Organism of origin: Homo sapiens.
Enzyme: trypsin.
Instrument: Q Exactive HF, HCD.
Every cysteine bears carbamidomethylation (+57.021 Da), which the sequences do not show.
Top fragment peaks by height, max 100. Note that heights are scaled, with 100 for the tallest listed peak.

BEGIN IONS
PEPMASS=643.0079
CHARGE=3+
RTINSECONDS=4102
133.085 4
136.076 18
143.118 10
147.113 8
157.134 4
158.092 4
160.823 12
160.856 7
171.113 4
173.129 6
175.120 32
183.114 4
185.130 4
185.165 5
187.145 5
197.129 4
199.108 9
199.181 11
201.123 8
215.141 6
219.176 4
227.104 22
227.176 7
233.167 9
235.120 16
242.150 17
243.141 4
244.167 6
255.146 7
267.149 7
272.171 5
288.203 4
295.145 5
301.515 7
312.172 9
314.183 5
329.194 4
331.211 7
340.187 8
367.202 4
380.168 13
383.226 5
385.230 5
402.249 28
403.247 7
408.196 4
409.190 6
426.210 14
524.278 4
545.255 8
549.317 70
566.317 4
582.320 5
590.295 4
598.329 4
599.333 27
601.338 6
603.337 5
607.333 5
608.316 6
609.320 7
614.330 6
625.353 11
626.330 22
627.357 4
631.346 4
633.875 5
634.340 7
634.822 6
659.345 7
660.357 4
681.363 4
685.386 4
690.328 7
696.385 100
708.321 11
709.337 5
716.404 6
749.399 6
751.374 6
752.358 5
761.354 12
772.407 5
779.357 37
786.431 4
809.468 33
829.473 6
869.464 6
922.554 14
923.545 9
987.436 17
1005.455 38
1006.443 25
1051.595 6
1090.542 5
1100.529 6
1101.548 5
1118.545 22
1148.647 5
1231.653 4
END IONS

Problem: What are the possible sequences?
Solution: HPYFYAPELLFFAK[Formyl]R
Assignment confidence: 90%

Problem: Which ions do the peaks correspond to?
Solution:
136.076	Imm-Y
158.092	y(1)-NH3+
175.120	y(1)+
199.108	int PE-CO
199.181	int LL-CO
227.104	int PE
227.176	int LL
235.120	b(2)+
267.149	int FF-CO
295.145	int FF
314.183	y(2)-NH3+
331.211	y(2)+
340.187	y(5)-NH3++
380.168	b(3)-H2O+
402.249	y(3)+
408.196	int PYF
545.255	b(4)+
549.317	y(4)+
566.317	y(9)-NH3++
601.338	y(10)-H2O++
696.385	y(5)+
708.321	b(5)+
761.354	b(6)-H2O+
779.357	b(6)+
809.468	y(6)+
922.554	y(7)+
987.436	b(8)-H2O+
1005.455	b(8)+
1051.595	y(8)+
1090.542	a(9)+
1100.529	b(9)-H2O+
1118.545	b(9)+
1148.647	y(9)+

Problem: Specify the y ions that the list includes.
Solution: y1, y2, y3, y4, y5, y6, y7, y8 and y9.

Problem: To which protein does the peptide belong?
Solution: Albumin (ALB, P02768), residues 170 to 184.

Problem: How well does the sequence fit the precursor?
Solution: Theory gives m/z 643.0016; the error is then +9.9 ppm.

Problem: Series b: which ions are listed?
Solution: b2, b4, b5, b6, b8 and b9.